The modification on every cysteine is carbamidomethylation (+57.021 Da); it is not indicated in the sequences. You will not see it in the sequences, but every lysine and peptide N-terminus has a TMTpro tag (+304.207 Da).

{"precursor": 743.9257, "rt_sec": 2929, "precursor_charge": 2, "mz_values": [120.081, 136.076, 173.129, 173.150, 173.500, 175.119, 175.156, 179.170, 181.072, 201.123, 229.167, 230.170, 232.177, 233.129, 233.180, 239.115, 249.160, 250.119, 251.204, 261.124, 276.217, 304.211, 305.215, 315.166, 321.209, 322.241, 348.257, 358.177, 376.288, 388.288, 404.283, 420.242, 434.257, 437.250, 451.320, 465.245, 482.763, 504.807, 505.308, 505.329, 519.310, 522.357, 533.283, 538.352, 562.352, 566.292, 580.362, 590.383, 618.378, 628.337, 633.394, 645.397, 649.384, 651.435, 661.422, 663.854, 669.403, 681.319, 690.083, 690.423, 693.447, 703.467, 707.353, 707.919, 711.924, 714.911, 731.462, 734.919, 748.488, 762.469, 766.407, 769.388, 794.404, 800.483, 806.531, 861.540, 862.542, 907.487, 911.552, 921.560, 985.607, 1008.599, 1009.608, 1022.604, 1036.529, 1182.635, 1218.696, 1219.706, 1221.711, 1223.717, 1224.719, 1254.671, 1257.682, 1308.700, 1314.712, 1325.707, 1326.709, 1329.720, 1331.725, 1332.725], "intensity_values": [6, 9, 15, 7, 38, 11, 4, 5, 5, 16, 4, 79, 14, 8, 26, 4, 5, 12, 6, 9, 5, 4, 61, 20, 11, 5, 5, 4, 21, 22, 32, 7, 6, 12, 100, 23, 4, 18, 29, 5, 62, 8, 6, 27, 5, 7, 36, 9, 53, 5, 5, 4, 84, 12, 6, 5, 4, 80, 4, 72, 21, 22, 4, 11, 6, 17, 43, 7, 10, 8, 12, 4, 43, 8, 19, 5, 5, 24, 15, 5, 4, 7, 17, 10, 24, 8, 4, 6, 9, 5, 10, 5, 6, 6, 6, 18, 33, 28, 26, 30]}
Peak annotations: intact tag (305.215) | a1 (437.250) | y1 (451.320) | b1 (465.245) | y2-H2O (562.352) | b2 (566.292) | y2 (580.362) | b3 (681.319) | y3 (693.447) | parent-H2O++ (734.919) | a4 (766.407) | b4 (794.404) | y4 (806.531) | b5 (907.487) | y5 (921.560) | y6 (1022.604) | b6 (1036.529)
Matches:
  CTDILEK	98%
Mods: only the fixed ones
Molecular formula: C52[13C]14H113N11[15N]4O20S
Share of listed intensity explained: 28%
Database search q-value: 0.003
Precursor neutral mass: 1485.837 Da

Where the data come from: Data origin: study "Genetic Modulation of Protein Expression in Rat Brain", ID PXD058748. organism=Rattus norvegicus. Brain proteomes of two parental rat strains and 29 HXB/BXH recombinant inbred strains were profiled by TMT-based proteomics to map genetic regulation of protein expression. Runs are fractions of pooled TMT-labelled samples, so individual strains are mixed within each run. Sample conditions: material: whole brain. Proteolysis: trypsin. Mass spectrometer Orbitrap Fusion, fragmentation HCD.